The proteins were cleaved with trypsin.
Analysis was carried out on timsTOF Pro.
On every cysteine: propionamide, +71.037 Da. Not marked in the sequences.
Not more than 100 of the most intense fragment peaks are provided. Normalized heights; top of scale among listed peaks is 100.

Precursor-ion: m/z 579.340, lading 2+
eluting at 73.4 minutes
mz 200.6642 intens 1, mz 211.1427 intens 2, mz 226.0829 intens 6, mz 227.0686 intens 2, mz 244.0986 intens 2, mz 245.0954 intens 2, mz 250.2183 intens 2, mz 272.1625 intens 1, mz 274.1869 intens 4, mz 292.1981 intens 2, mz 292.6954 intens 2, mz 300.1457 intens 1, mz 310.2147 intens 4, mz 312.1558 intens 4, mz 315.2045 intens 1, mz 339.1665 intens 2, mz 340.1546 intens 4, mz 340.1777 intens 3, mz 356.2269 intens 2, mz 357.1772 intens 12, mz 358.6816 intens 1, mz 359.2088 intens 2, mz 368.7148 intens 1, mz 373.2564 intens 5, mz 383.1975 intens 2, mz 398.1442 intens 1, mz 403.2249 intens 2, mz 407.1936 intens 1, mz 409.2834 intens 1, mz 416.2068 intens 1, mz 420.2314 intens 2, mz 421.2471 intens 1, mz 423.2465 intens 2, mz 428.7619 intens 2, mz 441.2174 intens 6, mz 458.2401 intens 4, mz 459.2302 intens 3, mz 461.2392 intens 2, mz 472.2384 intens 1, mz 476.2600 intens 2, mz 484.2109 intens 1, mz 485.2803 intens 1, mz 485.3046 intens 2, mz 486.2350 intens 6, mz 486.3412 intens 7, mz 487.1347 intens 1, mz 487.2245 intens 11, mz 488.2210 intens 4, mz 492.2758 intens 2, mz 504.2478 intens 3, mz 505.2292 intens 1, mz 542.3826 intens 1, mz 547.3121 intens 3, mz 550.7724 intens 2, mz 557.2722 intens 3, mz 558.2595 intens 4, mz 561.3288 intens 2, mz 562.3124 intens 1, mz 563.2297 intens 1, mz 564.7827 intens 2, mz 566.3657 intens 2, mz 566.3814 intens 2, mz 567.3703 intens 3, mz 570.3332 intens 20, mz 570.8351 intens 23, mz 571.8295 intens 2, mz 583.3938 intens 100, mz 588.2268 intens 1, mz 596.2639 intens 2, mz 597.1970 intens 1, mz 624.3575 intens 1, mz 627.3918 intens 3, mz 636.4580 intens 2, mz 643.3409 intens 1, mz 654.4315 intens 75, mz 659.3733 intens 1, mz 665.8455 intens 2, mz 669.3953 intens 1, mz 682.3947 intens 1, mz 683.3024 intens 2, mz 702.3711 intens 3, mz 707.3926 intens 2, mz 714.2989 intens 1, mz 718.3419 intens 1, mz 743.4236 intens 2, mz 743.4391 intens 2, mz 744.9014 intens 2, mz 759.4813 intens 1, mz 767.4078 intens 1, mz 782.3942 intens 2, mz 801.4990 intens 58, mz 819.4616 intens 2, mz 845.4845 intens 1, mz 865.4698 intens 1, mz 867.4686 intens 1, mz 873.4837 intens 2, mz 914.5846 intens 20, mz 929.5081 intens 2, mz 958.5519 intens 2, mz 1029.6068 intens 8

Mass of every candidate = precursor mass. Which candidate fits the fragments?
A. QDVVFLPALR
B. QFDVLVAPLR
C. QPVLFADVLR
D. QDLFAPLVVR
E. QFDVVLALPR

D
Count of matched b and y ions: 3 for A, 2 for B, 1 for C, 11 for D and 2 for E.

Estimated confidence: secure, 99%
Ions assigned: 211.1427 -> internal PL; 226.0829 -> b2-H2O; 227.0686 -> b2-NH3; 274.1869 -> y2; 292.1981 -> y5 2+; 310.2147 -> internal PLV; 339.1665 -> b3-H2O; 340.1546 -> b3-NH3; 356.2269 -> y3-NH3; 357.1772 -> b3; 373.2564 -> y3; 409.2834 -> internal PLVV; 486.2350 -> b4-H2O; 486.3412 -> y4; 487.2245 -> b4-NH3; 504.2478 -> b4; 557.2722 -> b5-H2O; 558.2595 -> b5-NH3; 566.3657 -> y5-NH3; 570.3332 -> parent-H2O 2+; 570.8351 -> parent-H2O 2+ 13C; 583.3938 -> y5; 654.4315 -> y6; 767.4078 -> b7-H2O; 801.4990 -> y7; 867.4686 -> b8-NH3; 914.5846 -> y8; 1029.6068 -> y9